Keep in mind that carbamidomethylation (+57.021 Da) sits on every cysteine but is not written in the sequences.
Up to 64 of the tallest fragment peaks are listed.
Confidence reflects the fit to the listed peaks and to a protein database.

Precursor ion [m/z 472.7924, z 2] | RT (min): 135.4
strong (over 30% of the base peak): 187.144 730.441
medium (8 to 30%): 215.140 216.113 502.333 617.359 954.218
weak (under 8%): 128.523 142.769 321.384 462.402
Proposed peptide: TLLDTLLR, probability 0.90
Mods: none
Calculated monoisotopic mass: 943.5702 Da
Precursor error: +0.0 ppm
Share of listed intensity explained: 78%
Backbone bonds with an ion: 3 of 7
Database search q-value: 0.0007
Source protein: ATP synthase gamma chain (atpG, B4F0E6)
Protein positions: 214-221
Taxon: Proteus mirabilis
Neutral mass: 943.570 Da
Residues whose order the peaks leave open: T1-L2, T5-R8
Peak identities: 187.14 (a2), 215.14 (b2), 502.33 (y4), 617.36 (y5), 730.44 (y6)

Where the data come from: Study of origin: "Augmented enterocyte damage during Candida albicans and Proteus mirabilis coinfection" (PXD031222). The study covers Candida albicans and Proteus mirabilis HI4320. Conditions of this sample: strain: HI4320; medium: KBM cell culture medium; treatment: none (unconditioned medium); time: 5 h. Protease: trypsin. Data were collected on Q Exactive HF.